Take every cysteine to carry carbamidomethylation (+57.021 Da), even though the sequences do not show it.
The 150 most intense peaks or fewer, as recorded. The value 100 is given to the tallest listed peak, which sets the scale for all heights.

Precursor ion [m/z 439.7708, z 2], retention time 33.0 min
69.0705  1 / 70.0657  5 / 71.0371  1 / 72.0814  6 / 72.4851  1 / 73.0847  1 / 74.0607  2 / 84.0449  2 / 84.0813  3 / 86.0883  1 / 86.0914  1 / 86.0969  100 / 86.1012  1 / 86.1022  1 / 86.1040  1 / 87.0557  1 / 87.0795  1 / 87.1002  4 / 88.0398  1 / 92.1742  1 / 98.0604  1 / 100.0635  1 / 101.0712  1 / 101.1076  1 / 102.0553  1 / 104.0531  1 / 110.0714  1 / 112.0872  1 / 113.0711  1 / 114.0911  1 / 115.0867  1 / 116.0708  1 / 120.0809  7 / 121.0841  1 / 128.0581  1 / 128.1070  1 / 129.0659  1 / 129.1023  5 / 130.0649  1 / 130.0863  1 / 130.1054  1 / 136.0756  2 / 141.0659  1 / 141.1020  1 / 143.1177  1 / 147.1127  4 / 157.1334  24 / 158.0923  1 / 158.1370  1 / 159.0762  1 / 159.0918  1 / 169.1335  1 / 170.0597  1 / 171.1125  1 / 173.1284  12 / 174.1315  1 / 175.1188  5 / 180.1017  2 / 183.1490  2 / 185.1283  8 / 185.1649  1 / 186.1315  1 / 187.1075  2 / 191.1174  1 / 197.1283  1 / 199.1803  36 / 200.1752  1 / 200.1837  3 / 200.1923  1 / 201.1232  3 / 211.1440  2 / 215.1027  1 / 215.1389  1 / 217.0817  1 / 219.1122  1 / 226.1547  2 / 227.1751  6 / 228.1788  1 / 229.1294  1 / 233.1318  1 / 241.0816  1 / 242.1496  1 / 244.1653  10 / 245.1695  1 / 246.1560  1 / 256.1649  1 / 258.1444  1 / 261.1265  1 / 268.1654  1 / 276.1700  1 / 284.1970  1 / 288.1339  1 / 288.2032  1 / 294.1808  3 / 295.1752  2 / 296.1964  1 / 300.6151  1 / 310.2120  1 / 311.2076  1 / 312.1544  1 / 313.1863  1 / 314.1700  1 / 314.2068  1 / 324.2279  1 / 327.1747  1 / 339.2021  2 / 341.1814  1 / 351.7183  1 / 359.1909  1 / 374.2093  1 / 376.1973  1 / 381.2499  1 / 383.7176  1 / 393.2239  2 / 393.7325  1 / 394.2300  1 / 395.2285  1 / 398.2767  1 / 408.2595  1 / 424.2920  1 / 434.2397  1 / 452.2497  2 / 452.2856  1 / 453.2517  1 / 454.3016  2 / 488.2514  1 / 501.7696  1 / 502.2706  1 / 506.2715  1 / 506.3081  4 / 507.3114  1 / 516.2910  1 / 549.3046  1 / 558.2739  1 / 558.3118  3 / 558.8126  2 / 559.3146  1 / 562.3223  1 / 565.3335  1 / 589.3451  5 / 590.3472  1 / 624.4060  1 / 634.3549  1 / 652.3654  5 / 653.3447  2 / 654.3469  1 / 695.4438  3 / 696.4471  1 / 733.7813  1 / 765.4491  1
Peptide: LISLGTFK, 0.98
Mods: none
Formula: C42H71N9O11
Calculated monoisotopic mass: 877.5273 Da
Precursor error: -0.3 ppm
From protein: HIT domain-containing protein (VSAL_I2174, B6EII9)
Location: 133-140
Precursor neutral mass: 877.527 Da
What each peak is:
147.1127	y1
294.1808	y2
395.2285	y3
452.2497	y4
565.3335	y5
652.3654	y6
765.4491	y7
227.1751	b2
314.2068	b3
129.1023	y1-H2O
130.0863	y1-NH3
276.1700	y2-H2O
434.2397	y4-H2O
634.3549	y6-H2O
296.1964	b3-H2O
199.1803	a2
141.0659	internal GT-H2O
143.1177	internal LG-CO
159.0762	internal GT
171.1125	internal LG
173.1284	internal IS-CO
201.1232	internal IS
258.1444	internal SLG
359.1909	internal SLGT
74.0607	imm(T)
84.0813	imm(K-NH3)
86.0969	imm(L/I)
101.1076	imm(K)
120.0809	imm(F)
121.0841	imm(F) M+1
130.1054	y1-H2O M+1
174.1315	internal IS-CO M+1
200.1837	a2 M+1
228.1788	b2 M+1
453.2517	y4 M+1
Probably co-isolated: ALAGLPIPK, 2+, precursor 440.29. Ions: b2 185.1283, y2 244.1653, b3 256.1649, b4 313.1863, y4 454.3016, y6 624.4060, y7 695.4438

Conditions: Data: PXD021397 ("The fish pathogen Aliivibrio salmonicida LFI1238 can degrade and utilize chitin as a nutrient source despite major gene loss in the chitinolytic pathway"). This one is from Aliivibrio salmonicida LFI1238. Sample conditions: strain: LFI1238; medium: minimal medium with 1% beta-chitin as sole carbon source; time: mid-exponential phase. The enzyme used for digestion was trypsin. Recorded with HCD fragmentation (instrument: Q Exactive).